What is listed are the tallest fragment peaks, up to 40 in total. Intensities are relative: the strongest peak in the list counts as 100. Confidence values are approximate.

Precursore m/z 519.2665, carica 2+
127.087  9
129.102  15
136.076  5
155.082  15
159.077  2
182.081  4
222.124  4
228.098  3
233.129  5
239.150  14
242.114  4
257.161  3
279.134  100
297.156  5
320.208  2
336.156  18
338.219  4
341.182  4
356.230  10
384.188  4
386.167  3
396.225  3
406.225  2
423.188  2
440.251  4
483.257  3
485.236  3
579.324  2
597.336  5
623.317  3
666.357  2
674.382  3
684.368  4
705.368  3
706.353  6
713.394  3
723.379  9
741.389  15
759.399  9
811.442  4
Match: QKVTGTSGPY - confident, 99%
Molecular formula: C45H72N12O16 | Calculated mass: 1036.5189 Da | Precursor error: -0.5 ppm | Share of listed intensity explained: 71% | Bonds covered: 6 of 9 | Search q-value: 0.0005 | Source protein: ATP synthase F(0) complex subunit B1, mitochondrial (asb-1, Q20053) | Position in protein: 119-128 | Organism: Caenorhabditis elegans | Order not shown by the fragments: Q1-K2, T4-T6
Interpreted peaks: 127.087 int(GP-CO) | 136.076 imm. Y | 155.082 int(GP) | 159.077 int(TG) | 182.081 y1 | 239.150 b2-H2O | 242.114 int(SGP) | 257.161 b2 | 279.134 y2 | 336.156 y3 | 338.219 b3-H2O | 356.230 b3 | 423.188 y4 | 440.251 b4-NH3 | 597.336 b6-H2O | 684.368 b7-H2O | 741.389 b8-H2O | 759.399 b8

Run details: organism=Caenorhabditis elegans. Sample conditions: strain: syp-4::ha(ie29); gfp::cosa-1(meIs8); genotype: HA-tagged SYP-4, GFP-tagged COSA-1; material: meiotic nuclei from germline; time: young adult (48 hours after L1); medium: peptone-enriched nematode growth medium with E. coli OP50; treatment: bait: anti-HA antibody (SYP-4::HA); extract: anti-HA immunoprecipitation, in-gel digestion. Enzyme used for proteolysis: chymotrypsin.